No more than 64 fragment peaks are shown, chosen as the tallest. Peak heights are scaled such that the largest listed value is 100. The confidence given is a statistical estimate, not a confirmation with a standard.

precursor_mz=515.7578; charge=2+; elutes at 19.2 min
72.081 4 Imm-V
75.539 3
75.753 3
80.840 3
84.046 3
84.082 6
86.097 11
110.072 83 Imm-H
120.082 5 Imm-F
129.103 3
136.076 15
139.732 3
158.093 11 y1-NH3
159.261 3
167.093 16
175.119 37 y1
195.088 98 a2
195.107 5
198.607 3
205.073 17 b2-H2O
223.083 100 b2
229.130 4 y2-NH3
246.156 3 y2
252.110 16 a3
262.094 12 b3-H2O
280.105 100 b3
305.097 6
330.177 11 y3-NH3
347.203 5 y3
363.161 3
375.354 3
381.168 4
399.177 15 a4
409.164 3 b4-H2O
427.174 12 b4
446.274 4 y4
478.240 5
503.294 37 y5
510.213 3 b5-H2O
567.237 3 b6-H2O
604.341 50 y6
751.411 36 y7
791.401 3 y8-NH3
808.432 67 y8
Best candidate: (+27.99)-GHGFTGVTAR
Assignment confidence: very likely
PTMs: formylation on the N-terminus | Mass error: +1.8 ppm | Explained intensity: 89% | Cleavages seen: 8 of 9 | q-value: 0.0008 | Taxon: Sordaria macrospora | Observed mass: 1029.501 Da | Order taken from the database: G1-H2

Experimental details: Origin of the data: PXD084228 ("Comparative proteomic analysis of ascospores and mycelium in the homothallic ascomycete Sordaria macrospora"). This sample is of Sordaria macrospora origin. Mycelium (liquid SWG, 4 days) or ascospores (solid SWG, 9-12 days) ground in liquid nitrogen, lysed; 12% SDS-PAGE lanes cut into 6 slices, in-gel digestion, C18 STAGE tips; nanoLC C18 on Q Exactive HF, data-dependent top-10 HCD. Cleaved with trypsin. The mass spectrometer used was Q Exactive HF, with HCD as the fragmentation method.